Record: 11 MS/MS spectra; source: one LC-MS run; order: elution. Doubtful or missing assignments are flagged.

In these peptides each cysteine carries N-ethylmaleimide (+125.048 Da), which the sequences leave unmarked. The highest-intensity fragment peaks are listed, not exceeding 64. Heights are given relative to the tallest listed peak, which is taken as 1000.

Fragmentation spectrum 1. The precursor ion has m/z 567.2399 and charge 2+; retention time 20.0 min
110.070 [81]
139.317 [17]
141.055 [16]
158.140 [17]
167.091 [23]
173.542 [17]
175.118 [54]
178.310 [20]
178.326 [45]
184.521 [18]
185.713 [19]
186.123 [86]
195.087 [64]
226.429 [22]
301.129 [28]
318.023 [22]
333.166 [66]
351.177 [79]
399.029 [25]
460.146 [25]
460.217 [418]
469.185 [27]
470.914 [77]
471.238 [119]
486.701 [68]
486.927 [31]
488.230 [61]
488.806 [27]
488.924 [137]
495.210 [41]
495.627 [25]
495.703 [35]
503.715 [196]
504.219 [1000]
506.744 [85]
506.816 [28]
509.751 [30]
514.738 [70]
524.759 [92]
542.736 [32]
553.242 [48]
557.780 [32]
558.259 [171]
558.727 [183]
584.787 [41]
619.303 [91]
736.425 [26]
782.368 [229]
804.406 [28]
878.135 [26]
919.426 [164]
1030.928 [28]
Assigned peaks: no ion series assigned
Best candidate: unassigned

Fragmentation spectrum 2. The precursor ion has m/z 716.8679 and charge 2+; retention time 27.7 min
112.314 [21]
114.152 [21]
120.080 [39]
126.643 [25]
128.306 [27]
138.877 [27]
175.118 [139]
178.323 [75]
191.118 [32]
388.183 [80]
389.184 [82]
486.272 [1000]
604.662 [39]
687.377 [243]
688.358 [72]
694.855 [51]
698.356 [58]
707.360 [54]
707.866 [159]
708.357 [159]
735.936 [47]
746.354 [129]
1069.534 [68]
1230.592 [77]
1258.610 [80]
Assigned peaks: no ion series assigned
Best candidate: no reliable match

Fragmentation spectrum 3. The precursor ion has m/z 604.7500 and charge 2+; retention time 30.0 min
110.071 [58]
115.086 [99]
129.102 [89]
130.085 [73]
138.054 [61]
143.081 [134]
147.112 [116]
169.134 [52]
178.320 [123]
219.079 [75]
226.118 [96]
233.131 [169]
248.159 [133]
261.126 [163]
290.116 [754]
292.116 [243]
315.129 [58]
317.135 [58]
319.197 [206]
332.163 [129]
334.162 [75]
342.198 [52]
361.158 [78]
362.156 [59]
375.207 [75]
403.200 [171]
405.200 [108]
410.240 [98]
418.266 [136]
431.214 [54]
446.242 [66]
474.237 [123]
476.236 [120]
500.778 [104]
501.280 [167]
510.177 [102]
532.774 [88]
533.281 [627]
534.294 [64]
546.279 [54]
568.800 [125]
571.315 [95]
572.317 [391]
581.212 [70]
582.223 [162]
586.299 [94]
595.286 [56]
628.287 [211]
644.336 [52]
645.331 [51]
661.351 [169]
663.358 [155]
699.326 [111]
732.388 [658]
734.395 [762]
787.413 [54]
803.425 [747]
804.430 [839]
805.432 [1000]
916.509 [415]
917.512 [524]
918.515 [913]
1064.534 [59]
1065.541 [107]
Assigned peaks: no ion series assigned
Best candidate: none found

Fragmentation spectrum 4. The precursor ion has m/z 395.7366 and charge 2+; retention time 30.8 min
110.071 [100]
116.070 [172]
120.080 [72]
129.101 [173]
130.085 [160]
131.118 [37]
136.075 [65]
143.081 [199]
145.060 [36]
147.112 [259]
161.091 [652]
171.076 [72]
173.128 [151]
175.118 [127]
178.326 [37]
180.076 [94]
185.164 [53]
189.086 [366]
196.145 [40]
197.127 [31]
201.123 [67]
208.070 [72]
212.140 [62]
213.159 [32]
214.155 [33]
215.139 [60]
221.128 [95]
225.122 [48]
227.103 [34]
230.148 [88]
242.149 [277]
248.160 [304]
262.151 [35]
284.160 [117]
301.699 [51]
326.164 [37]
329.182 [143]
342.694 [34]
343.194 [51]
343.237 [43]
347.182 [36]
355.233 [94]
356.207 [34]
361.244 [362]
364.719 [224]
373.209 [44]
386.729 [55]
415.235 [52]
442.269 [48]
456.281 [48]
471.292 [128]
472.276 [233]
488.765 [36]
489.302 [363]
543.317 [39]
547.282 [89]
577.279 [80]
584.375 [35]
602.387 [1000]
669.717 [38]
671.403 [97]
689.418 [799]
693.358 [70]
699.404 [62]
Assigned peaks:
- 147.11: y1 +K
- 248.16: y2 +T
- 361.24: y3 +L
- 489.30: y4 +Q
- 602.39: y5 +L
- 301.70: y5++
- 689.42: y6 +S
- 189.09: b2 +TS
- 543.32: b5 +LQL
- 129.10: y1-H2O
- 130.09: y1-NH3
- 230.15: y2-H2O
- 343.24: y3-H2O
- 471.29: y4-H2O
- 472.28: y4-NH3
- 584.38: y5-H2O
- 671.40: y6-H2O
- 171.08: b2-H2O
- 284.16: b3-H2O
- 161.09: a2
- 386.73: precursor-H2O++
- 173.13: internal-SL-CO
- 197.13: internal-LT-H2O
- 201.12: internal-SL
- 214.16: internal-LQ-CO
- 215.14: internal-LT
- 242.15: internal-LQ
- 329.18: internal-SLQ
- 343.19: internal-QLT
- 355.23: internal-LQL
- 456.28: internal-LQLT
Best candidate: TSLQLTK (confidence 90%)
Elemental formula: C34H63N9O12; Intensity explained: 73%

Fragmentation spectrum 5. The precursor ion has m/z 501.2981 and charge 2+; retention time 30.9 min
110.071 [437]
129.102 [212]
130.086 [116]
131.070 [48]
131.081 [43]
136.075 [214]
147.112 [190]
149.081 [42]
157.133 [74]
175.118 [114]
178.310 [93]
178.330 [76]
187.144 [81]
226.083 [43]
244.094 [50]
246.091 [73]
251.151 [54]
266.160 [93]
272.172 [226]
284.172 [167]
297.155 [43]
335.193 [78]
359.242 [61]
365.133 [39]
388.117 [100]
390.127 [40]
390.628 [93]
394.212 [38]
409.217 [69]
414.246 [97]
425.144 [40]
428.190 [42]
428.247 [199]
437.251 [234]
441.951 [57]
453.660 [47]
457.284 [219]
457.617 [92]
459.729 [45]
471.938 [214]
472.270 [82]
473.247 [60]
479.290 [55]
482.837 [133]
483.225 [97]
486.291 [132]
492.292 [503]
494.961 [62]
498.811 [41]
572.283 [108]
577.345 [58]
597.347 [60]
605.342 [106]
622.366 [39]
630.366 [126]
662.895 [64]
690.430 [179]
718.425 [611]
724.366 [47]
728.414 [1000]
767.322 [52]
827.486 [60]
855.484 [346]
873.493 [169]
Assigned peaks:
- 147.11: y1 +K
- 284.17: y2 +H
- 873.49: y7
- 437.25: y7++
- 266.16: b2 +KH
- 605.34: b5 +PEL
- 718.43: b6 +I
- 855.48: b7 +H
- 428.25: b7++
- 129.10: y1-H2O
- 130.09: y1-NH3
- 577.35: a5
- 690.43: a6
- 827.49: a7
- 492.29: precursor-H2O++
- 110.07: immonium H
Best candidate: KHPELIHK (confidence 50%); other (confidence 50%)

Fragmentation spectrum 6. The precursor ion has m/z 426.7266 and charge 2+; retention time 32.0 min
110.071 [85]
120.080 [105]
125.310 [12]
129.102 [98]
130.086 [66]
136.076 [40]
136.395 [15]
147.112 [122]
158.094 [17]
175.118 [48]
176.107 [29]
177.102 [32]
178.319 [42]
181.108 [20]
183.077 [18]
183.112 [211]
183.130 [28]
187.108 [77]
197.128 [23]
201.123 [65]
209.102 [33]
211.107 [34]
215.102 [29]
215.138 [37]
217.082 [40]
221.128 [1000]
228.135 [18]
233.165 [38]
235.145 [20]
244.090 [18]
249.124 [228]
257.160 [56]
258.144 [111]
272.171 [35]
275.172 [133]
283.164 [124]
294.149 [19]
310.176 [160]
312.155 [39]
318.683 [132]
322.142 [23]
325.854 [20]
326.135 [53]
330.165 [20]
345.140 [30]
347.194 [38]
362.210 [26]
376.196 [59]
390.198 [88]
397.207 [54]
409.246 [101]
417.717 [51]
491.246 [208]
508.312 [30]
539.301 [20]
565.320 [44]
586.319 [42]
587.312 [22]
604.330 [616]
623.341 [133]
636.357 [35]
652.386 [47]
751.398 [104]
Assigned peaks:
- 147.11: y1 +K
- 275.17: y2 +Q
- 390.20: y3 +D
- 491.25: y4 +T
- 604.33: y5 +L
- 751.40: y6 +F
- 249.12: b2 +TF
- 362.21: b3 +L
- 129.10: y1-H2O
- 130.09: y1-NH3
- 257.16: y2-H2O
- 258.14: y2-NH3
- 586.32: y5-H2O
- 221.13: a2
- 417.72: precursor-H2O++
- 197.13: internal-LT-H2O
- 215.14: internal-LT
- 217.08: internal-TD
- 312.16: internal-LTD-H2O
- 330.17: internal-LTD
- 345.14: internal-TDQ
- 120.08: immonium F
Best candidate: TFLTDQK (confidence 98%)
Elemental formula: C38H61N9O13; Intensity explained: 61%; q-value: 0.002

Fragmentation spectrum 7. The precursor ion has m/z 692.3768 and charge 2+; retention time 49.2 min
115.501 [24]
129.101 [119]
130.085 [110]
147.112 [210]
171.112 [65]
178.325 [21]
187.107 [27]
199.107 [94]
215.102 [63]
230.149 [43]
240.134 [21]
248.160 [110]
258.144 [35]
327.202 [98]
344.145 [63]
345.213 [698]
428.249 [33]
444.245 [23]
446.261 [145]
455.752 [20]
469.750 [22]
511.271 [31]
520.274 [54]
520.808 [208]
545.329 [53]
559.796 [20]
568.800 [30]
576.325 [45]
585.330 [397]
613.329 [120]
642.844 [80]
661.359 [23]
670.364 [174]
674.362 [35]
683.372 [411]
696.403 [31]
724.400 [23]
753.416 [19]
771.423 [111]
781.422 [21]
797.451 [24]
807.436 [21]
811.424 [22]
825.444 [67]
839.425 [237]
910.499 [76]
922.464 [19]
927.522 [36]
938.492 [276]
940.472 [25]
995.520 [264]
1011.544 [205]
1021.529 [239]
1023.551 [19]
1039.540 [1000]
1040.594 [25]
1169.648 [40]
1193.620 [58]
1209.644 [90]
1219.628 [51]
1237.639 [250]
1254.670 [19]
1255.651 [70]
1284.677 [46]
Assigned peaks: no ion series assigned
Best candidate: not identified

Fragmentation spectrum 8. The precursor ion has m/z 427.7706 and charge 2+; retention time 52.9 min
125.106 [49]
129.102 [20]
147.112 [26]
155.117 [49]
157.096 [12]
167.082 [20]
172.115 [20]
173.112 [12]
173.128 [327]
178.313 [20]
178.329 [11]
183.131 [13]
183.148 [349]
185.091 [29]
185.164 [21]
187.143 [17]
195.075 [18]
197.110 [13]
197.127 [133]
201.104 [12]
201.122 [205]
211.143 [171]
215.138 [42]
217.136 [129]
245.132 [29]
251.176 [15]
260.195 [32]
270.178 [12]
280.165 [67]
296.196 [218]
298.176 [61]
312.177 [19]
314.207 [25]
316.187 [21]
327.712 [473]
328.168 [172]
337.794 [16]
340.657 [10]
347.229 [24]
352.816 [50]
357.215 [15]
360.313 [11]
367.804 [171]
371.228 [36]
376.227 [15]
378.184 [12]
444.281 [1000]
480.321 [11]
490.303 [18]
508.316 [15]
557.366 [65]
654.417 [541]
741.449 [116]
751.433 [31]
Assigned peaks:
- 147.11: y1 +K
- 260.20: y2 +L
- 347.23: y3 +S
- 444.28: y4 +P
- 557.37: y5 +I
- 654.42: y6 +P
- 327.71: y6++
- 741.45: y7 +S
- 371.23: y7++
- 201.12: b2 +LS
- 298.18: b3 +P
- 508.32: b5 +IP
- 129.10: y1-H2O
- 280.17: b3-H2O
- 490.30: b5-H2O
- 173.13: a2
- 270.18: a3
- 480.32: a5
- 157.10: internal-SP-CO
- 167.08: internal-SP-H2O
- 183.15: internal-PI-CO
- 185.09: internal-SP
- 211.14: internal-PI
Best candidate: LSPIPSLK (confidence 98%)
Elemental formula: C40H71N9O11; Intensity explained: 72%; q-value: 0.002; Protein's organism: Rhodotorula toruloides

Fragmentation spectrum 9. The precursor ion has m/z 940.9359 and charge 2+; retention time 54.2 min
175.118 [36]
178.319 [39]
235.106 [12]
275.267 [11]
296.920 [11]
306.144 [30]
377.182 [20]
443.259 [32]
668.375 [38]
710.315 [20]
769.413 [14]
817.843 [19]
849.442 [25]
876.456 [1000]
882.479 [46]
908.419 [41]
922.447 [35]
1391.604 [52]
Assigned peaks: no ion series assigned
Best candidate: no peptide assigned

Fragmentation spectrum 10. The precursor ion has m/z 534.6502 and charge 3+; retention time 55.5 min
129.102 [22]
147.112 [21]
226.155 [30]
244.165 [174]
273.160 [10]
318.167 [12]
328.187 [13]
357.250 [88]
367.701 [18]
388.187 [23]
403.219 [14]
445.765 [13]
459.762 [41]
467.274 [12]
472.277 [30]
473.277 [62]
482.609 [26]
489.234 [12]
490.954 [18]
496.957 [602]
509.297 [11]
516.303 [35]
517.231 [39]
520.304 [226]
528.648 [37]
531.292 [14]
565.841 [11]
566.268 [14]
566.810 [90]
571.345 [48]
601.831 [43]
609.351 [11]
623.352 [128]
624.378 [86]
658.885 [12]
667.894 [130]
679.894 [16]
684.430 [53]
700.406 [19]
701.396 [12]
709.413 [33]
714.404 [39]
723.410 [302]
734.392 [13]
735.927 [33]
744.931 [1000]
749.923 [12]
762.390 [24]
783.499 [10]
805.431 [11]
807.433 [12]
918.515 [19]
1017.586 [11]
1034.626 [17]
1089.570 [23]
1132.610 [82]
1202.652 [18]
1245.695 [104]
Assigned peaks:
- 147.11: y1 +K
- 244.17: y2 +P
- 658.89: y12++
- 709.41: y13++ +T
- 473.28: y13+++
- 744.93: y14++ +A
- 496.96: y14+++
- 679.89: b13++
- 129.10: y1-H2O
- 226.16: y2-H2O
- 700.41: y13-H2O++
- 735.93: y14-H2O++
- 624.38: b6-H2O
- 528.65: precursor-H2O+++
Best candidate: LATSLRLPPPTNPPK (confidence 50%); other (confidence 50%)

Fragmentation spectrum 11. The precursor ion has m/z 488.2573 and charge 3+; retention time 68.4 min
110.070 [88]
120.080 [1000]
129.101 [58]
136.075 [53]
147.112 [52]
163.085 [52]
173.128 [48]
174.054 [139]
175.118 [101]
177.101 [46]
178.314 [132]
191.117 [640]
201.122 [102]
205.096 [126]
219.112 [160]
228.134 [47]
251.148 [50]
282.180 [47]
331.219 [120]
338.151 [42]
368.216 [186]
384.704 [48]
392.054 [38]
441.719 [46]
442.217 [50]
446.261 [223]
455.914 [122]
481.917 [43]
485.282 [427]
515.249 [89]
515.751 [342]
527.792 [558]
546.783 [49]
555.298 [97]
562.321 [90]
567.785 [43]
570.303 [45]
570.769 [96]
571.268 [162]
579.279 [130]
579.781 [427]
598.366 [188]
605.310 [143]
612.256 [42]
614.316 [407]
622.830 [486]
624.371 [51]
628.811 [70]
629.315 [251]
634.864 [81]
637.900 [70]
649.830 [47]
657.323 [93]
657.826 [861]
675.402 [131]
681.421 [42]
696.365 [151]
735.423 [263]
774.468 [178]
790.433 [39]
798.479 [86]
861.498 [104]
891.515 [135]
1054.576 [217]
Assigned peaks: no ion series assigned
Best candidate: unassigned

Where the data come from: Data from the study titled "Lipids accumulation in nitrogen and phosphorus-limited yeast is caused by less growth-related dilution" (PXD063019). The study covers Yarrowia lipolytica and Rhodotorula toruloides. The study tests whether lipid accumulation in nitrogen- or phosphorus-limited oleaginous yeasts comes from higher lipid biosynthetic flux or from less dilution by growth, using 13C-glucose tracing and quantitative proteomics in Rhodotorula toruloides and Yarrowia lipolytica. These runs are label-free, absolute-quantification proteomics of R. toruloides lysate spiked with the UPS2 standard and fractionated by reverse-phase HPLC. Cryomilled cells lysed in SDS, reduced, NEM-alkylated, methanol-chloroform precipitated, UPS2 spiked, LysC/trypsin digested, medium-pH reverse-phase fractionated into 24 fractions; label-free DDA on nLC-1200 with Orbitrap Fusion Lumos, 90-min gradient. Recorded for this sample: strain: IFO0880; material: cells; method: label-free data-dependent acquisition, Orbitrap Fusion Lumos. Digest: trypsin. Precursors were fragmented using HCD.